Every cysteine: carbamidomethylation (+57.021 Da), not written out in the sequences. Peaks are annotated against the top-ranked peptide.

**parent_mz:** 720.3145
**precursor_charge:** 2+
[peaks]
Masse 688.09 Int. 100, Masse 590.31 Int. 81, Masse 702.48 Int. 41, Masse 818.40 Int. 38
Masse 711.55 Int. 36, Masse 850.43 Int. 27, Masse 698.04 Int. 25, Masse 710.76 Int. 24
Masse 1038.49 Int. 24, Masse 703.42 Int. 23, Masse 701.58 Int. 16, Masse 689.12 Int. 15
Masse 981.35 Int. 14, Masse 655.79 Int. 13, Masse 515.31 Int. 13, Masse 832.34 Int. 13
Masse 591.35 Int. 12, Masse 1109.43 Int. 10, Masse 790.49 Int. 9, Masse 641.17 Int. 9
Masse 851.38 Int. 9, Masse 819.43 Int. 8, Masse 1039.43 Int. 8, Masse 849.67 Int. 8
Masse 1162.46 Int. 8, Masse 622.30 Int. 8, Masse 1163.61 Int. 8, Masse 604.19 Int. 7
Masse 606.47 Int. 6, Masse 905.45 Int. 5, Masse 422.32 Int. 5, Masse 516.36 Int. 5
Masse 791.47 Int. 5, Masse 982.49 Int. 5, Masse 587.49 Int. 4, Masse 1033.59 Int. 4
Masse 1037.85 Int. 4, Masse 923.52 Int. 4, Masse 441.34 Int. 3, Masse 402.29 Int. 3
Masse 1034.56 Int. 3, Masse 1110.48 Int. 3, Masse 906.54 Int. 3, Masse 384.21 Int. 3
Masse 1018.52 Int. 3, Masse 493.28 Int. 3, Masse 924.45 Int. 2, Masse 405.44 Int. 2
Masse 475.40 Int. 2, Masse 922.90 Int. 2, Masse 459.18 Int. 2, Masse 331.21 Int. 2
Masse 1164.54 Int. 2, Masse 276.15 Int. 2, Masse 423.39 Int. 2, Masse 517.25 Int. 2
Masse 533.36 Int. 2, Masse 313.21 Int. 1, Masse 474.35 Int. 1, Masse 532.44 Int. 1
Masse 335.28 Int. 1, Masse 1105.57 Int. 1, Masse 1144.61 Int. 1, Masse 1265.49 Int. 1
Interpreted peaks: 331.21: b4, 384.21: b5-H2O, 402.29: b5, 422.32: y3, 423.39: y3+i, 441.34: b6-H2O, 459.18: b6, 493.28: y4, 590.31: y5, 591.35: y5+i, 604.19: b7-H2O, 622.30: b7, 641.17: y12^2, 703.42: y6, 711.55: precursor-H2O^2, 818.40: y7, 819.43: y7+i, 832.34: b9-H2O, 850.43: b9, 851.38: b9+i, 981.35: y8, 982.49: y8+i, 1018.52: b11, 1038.49: y9, 1039.43: y9+i, 1105.57: b12, 1109.43: y10, 1110.48: y10+i, 1265.49: b13
Candidate: SAGDAGYDLPASCR
ID confidence: confident, 99%
Mods: only the fixed ones
Molecular formula: C58H90N18O23S
Precursor error: -0.2 ppm
From protein: Ferredoxin-1 (petF, P31965)
Protein positions: 28-41
Neutral mass: 1438.614 Da

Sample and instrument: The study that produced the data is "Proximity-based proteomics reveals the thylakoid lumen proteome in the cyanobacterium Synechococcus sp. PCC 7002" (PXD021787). The study covers Synechococcus sp. and Picosynechococcus sp. PCC 7002. Sample details: strain: PCC 7002; material: cells; medium: A+ medium, 37 °C, continuous light; treatment: biotin-phenol 2.5 mM 30 min then H2O2 10 mM 1 min (APEX2 labelling); extract: streptavidin enrichment of biotinylated proteins, on-bead trypsin digest. The sample was digested using trypsin. Spectrometer: Q Exactive HF-X. Fragment tolerance: 0.5 m/z.